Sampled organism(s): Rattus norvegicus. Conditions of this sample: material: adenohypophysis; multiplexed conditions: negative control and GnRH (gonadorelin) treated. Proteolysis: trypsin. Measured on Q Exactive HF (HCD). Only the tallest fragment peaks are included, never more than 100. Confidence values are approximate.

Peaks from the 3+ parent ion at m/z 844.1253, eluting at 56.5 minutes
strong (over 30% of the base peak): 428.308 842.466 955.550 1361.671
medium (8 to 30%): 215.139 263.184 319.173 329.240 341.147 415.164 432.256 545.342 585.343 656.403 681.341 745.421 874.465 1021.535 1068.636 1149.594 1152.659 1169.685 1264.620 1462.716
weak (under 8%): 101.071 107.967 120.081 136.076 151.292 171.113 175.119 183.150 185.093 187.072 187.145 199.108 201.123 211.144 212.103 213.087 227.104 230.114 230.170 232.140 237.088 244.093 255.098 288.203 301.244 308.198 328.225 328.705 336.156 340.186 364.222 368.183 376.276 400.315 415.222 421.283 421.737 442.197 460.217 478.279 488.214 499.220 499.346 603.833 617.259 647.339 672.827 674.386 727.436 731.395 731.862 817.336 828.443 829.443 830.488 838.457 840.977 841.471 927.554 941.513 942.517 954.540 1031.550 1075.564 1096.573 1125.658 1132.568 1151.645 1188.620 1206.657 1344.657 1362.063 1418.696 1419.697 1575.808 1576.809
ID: (tmt)-VVPMADIITPN(deam)QFEAELLSGR, confident, 98%
Modifications: a TMT 6/10/11-plex tag on the N-terminus and deamidation on N11 | Matched intensity: 77% | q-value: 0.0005 | Neutral mass: 2529.354 Da | Residues whose order the peaks leave open: P3-M4
Annotated peaks: 842.466 b6 | 1361.671 y12 | 955.550 b7 | 428.308 b2 | 1462.716 y13 | 1068.636 b8 | 1021.535 y9 | 745.421 y7 | 874.465 y8 | 656.403 b4 | 1169.685 b9 | 681.341 y12^2+ | 341.147 int(PN(deam)Q) | 319.173 y3 | 215.139 int(IT) | 415.164 int(PMAD) | 1149.594 y10 | 1264.620 y11 | 432.256 y4 | 545.342 y5 | 329.240 b1 | 674.386 y6 | 727.436 b5 | 731.862 y13^2+ | 230.170 cleaved tag | 175.119 y1 | 213.087 int(PN(deam)) | 232.140 y2 | 1576.809 y14 iso1 | 1132.568 y10-NH3 | 1575.808 y14 | 120.081 immonium F | 201.123 int(LS) | 617.259 int(PN(deam)QFE) | 1344.657 y12-NH3 | 488.214 int(PN(deam)QF) | 672.827 y12-NH3^2+ | 927.554 a7 | 185.093 int(PN(deam)-CO) | 442.197 int(TPN(deam)Q) | 101.071 immonium Q | 187.072 int(AD) | 244.093 int(N(deam)Q) | 328.225 int(IIT) | 187.145 int(IT-CO) | 400.315 a2 | 199.108 int(TP) | 301.244 a1 | 171.113 int(TP-CO)